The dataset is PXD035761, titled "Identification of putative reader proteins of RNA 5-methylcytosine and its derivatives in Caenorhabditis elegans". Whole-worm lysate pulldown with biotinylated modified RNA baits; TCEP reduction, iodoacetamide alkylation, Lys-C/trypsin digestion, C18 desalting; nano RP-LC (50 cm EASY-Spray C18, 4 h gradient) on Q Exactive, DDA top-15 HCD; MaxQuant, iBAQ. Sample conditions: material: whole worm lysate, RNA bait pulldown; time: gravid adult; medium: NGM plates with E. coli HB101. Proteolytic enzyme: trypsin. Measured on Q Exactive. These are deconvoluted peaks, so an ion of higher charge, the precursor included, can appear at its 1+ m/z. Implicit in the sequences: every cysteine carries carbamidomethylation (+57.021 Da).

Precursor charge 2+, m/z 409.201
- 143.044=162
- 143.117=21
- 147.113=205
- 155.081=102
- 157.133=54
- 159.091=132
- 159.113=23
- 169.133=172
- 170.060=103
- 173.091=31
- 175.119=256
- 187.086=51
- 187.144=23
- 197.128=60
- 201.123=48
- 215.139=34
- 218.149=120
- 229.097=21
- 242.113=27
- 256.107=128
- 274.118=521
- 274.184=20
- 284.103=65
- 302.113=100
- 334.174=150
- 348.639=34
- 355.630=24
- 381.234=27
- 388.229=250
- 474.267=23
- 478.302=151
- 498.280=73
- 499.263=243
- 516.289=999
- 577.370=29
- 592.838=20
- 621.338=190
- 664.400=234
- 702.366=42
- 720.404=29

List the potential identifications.
WDAGNVR
Match confidence: highly likely
Also possible: none found

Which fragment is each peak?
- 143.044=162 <unknown>
- 143.117=21 <unknown>
- 147.113=205 <unknown>
- 155.081=102 <unknown>
- 157.133=54 <unknown>
- 159.091=132 <imm W>
- 159.113=23 <unknown>
- 169.133=172 <unknown>
- 170.060=103 <unknown>
- 173.091=31 <unknown>
- 175.119=256 <y_1>
- 187.086=51 <unknown>
- 187.144=23 <unknown>
- 197.128=60 <unknown>
- 201.123=48 <unknown>
- 215.139=34 <unknown>
- 218.149=120 <unknown>
- 229.097=21 <unknown>
- 242.113=27 <unknown>
- 256.107=128 <unknown>
- 274.118=521 <a_2>
- 274.184=20 <y_2>
- 284.103=65 <b_2-H2O>
- 302.113=100 <b_2>
- 334.174=150 <unknown>
- 348.639=34 <unknown>
- 355.630=24 <unknown>
- 381.234=27 <unknown>
- 388.229=250 <y_3>
- 474.267=23 <unknown>
- 478.302=151 <unknown>
- 498.280=73 <unknown>
- 499.263=243 <y_5-NH3>
- 516.289=999 <y_5>
- 577.370=29 <unknown>
- 592.838=20 <unknown>
- 621.338=190 <unknown>
- 664.400=234 <unknown>
- 702.366=42 <unknown>
- 720.404=29 <unknown>

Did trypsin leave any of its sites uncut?
No, none.

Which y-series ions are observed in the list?
y1, y2, y3 and y5.